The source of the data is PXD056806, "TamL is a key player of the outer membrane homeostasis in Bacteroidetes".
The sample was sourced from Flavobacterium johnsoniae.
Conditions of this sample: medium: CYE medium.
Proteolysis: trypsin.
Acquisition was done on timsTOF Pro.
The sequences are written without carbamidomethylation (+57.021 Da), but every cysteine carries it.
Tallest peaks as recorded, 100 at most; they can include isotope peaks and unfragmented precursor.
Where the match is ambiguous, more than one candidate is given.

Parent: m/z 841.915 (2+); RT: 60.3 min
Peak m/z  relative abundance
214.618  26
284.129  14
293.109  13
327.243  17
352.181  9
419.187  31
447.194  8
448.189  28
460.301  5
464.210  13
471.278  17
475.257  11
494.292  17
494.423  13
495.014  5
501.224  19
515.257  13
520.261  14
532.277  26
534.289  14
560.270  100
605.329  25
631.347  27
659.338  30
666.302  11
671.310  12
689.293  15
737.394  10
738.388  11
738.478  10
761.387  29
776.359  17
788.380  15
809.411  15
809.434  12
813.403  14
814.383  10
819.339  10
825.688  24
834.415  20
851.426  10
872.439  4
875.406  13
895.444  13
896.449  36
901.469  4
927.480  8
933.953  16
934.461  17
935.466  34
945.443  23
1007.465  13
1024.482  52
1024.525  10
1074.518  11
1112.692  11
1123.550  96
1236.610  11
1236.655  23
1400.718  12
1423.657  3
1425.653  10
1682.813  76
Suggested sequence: GPEYIVESANEAYLK
Posterior probability: 99%
PTMs: none
Monoisotopic mass: 1681.8199 Da
Share of listed intensity explained: 47%
Cleavages seen: 10 of 14
Order not shown by the fragments: P2-E3, N10-E11, A12-Y13, L14-K15
Peak annotations: 560.270: b5, 1123.550: y10, 1682.813: parent, 1024.482: y9, 659.338: b6, 631.347: a6, 532.277: a5, 605.329: y5-H2O, 1236.655: y11, 494.292: y4, 788.380: b7, 284.129: b3, 813.403: y14(2+), 895.444: y8, 1007.465: y9-NH3, 875.406: b8, 737.394: y6, 447.194: b4, 1423.657: b13